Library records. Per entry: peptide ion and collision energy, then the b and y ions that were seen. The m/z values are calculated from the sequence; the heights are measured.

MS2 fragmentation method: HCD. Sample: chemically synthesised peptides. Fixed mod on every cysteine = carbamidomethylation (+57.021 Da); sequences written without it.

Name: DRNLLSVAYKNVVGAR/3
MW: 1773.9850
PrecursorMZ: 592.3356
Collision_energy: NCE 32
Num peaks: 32
175.119 52 y1
246.156 3 y2
272.135 1 b2
303.178 20 y3
306.677 1 b5(2+)
350.193 7 b6(2+)
372.230 25 y7(2+)
386.178 1 b3
399.727 6 b7(2+)
402.246 42 y4
435.246 4 b8(2+)
453.761 20 y8(2+)
489.280 13 y9(2+)
499.262 11 b4
501.314 28 y5
538.814 4 y10(2+)
582.330 7 y11(2+)
612.346 13 b5
615.357 100 y6
637.846 17 b11(2+)
687.380 6 b12(2+)
695.414 1 y13(2+)
699.378 25 b6
743.452 30 y7
752.436 1 y14(2+)
798.447 23 b7
869.484 37 b8
906.516 15 y8
977.553 11 y9
1032.547 23 b9
1160.642 6 b10
1163.653 1 y11

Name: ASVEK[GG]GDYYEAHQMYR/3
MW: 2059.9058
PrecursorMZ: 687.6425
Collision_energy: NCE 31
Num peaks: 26
159.076 14 b2
175.119 11 y1
258.145 7 b3
299.144 4 y4(2+)
315.166 5 b5(2+)
338.182 7 y2
367.674 20 y5(2+)
387.187 8 b4
403.192 17 y6(2+)
467.714 4 y7(2+)
469.223 20 y3
549.245 14 y8(2+)
597.281 43 y4
630.777 28 y9(2+)
664.294 9 b11(2+)
716.801 100 y11(2+)
734.340 40 y5
805.377 32 y6
837.870 48 y12(2+)
902.391 33 y13(2+)
934.420 34 y7
951.926 11 y14(2+)
995.442 4 y15(2+)
1097.483 18 y8
1260.547 7 y9
1432.595 8 y11

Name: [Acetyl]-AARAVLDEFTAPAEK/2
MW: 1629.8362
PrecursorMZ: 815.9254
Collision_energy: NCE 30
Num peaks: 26
147.113 11 y1
276.155 16 y2
341.193 5 b3
347.193 6 y3
412.230 1 b4
434.730 2 b8(2+)
444.245 100 y4
508.264 2 b9(2+)
511.299 7 b5
515.282 15 y5
558.788 6 b10(2+)
616.330 5 y6
624.383 8 b6
739.410 25 b7
763.398 4 y7
868.452 17 b8
892.441 7 y8
1007.468 3 y9
1015.521 8 b9
1116.568 12 b10
1120.552 3 y10
1187.605 48 b11
1219.620 1 y11
1290.658 2 y12
1355.695 5 b13
1484.738 7 b14

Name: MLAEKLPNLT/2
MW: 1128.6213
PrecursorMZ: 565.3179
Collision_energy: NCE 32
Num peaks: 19
120.066 28 y1
233.150 11 y2
245.132 64 b2
316.169 17 b3
347.193 2 y3
392.225 1 b7(2+)
444.245 100 y4
445.212 4 b4
449.247 5 b8(2+)
505.789 2 b9(2+)
557.329 20 y5
573.307 8 b5
685.424 19 y6
686.391 34 b6
814.467 21 y7
885.504 87 y8
897.486 35 b8
998.588 15 y9
1010.570 7 b9

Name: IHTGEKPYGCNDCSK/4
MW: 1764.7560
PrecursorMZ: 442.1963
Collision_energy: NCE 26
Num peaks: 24
147.113 29 y1
197.591 3 y3(2+)
234.145 52 y2
251.150 99 b2
255.105 3 y4(2+)
269.635 11 b5(2+)
328.503 11 b9(3+)
333.682 4 b6(2+)
352.198 17 b3
382.208 4 b7(2+)
394.175 100 y3
409.219 7 b4
458.203 7 b12(3+)
463.740 35 b8(2+)
492.251 84 b9(2+)
509.202 73 y4
538.262 28 b5
540.557 4 b14(3+)
572.266 41 b10(2+)
623.245 40 y5
629.288 14 b11(2+)
666.357 7 b6
686.801 21 b12(2+)
707.790 3 y12(2+)

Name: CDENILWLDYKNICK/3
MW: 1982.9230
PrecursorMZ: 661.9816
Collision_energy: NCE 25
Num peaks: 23
147.113 9 y1
276.065 35 b2
307.143 9 y2
405.107 18 b3
413.218 24 y6(2+)
470.731 18 y7(2+)
519.150 15 b4
527.273 29 y8(2+)
534.270 9 y4
620.313 74 y9(2+)
632.234 24 b5
676.855 97 y10(2+)
733.397 35 y11(2+)
745.319 21 b6
790.419 47 y12(2+)
825.429 12 y6
854.940 100 y13(2+)
912.453 47 y14(2+)
931.398 9 b7
940.456 26 y7
1053.540 24 y8
1239.619 15 y9
1352.703 3 y10

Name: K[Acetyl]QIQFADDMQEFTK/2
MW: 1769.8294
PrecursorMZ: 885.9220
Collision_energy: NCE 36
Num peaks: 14
147.113 13 y1
248.160 18 y2
299.171 100 b2
395.229 20 y3
412.255 29 b3
524.271 15 y4
540.314 3 b4
652.330 15 y5
783.371 18 y6
898.398 14 y7
1013.424 14 y8
1084.462 18 y9
1231.530 16 y10
1472.673 5 y12

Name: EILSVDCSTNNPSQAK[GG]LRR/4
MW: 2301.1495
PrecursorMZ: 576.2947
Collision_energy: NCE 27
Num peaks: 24
243.134 25 b2
356.218 6 b3
357.212 9 y8(3+)
379.243 1 y5(2+)
395.227 1 y9(3+)
443.250 4 b4
466.924 2 y11(3+)
486.789 6 y7(2+)
535.315 99 y8(2+)
542.318 2 b5
549.278 14 y13(3+)
587.620 5 y14(3+)
592.336 53 y9(2+)
620.643 5 y15(3+)
649.358 81 y10(2+)
649.654 3 y16(3+)
657.345 6 b6
687.348 8 y17(3+)
699.882 73 y11(2+)
743.398 100 y12(2+)
823.413 38 y13(2+)
880.926 72 y14(2+)
930.461 8 y15(2+)
973.977 7 y16(2+)